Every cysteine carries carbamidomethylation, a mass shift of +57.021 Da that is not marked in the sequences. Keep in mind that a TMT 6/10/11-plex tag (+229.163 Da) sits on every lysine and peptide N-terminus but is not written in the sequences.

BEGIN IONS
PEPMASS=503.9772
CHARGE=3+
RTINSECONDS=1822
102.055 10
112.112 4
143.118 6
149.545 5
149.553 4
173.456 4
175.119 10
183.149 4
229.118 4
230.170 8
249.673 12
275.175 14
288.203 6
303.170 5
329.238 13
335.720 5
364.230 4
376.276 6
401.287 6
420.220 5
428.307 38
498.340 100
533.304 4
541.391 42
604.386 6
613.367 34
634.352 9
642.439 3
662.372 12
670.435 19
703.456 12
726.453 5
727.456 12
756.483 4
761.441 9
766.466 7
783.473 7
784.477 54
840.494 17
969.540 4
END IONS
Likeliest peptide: VVLEGGIDPILR
Confidence in the match: 99%
Other possibilities: none in contention
Mods: only the fixed ones
Elemental formula: C66[13C]4H121N16[15N]O19
Calculated mass: 1508.9129 Da
Precursor mass error: -2.1 ppm
Share of listed intensity explained: 79%
Bonds covered: 11 of 11
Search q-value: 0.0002
Protein match: Myeloperoxidase (MPO, P05164)
Stretches of unproven order: none
Assignments: y4+ = 498.340 | b6+ = 784.477 | b3+ = 541.391 | b2+ = 428.307 | y5+ = 613.367 | b4+ = 670.435 | y8+ = 840.494 | b1+ = 329.238 | b5+ = 727.456 | y4++ = 249.673 | y1+ = 175.119 | immonium E = 102.055 | intact tag = 230.170 | y7+ = 783.473 | b6-H2O+ = 766.466 | y3+ = 401.287 | y2+ = 288.203 | y6+ = 726.453 | y10-NH3++ = 533.304 | int(ID) = 229.118 | a6+ = 756.483 | y9+ = 969.540 | a4+ = 642.439

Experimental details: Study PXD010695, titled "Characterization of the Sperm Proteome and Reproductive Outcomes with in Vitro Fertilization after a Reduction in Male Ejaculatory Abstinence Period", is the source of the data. The biological source of the sample is Homo sapiens. Recorded for this sample: material: sperm from semen; clinical group: normal. Digest: trypsin. Instrument used: Orbitrap Fusion. Fragmentation used: HCD.